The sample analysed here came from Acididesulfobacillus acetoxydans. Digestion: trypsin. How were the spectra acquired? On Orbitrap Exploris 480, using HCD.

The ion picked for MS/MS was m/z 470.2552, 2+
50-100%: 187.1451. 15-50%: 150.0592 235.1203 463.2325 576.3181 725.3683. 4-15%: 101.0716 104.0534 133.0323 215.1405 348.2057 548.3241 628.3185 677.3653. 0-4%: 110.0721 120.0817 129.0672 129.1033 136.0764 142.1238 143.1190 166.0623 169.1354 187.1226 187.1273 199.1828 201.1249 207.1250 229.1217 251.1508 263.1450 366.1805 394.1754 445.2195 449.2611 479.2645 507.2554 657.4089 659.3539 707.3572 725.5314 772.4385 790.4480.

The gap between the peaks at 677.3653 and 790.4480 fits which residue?
The residue mass of leucine or isoleucine (L/I) is 113.0841, which matches the gap of 113.0827.

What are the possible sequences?
TIPHIDIM
How sure: good
Runners-up: none found

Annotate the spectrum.
150.06,y(1)+
263.15,y(2)+
628.32,y(5)+
725.37,y(6)+
215.14,b(2)+
677.37,b(6)+
790.45,b(7)+
707.36,y(6)-H2O+
659.35,b(6)-H2O+
772.44,b(7)-H2O+
187.15,a(2)+
201.12,int. ID-CO
207.13,int. PH-CO
229.12,int. ID
235.12,int. PH
251.15,int. HI
348.21,int. IPH
366.18,int. HID
463.23,int. PHID
479.26,int. HIDI
576.32,int. PHIDI
104.05,Imm-M
110.07,Imm-H

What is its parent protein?
CobQ/CobB/MinD/ParA nucleotide binding domain protein (DEACI_0223, A0A8S0X144), residues 145 to 152.

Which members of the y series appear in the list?
y1, y2, y5 and y6.

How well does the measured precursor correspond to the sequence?
Taking 470.2520 as the calculated m/z, the error equals +6.7 ppm.

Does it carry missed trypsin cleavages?
No, none.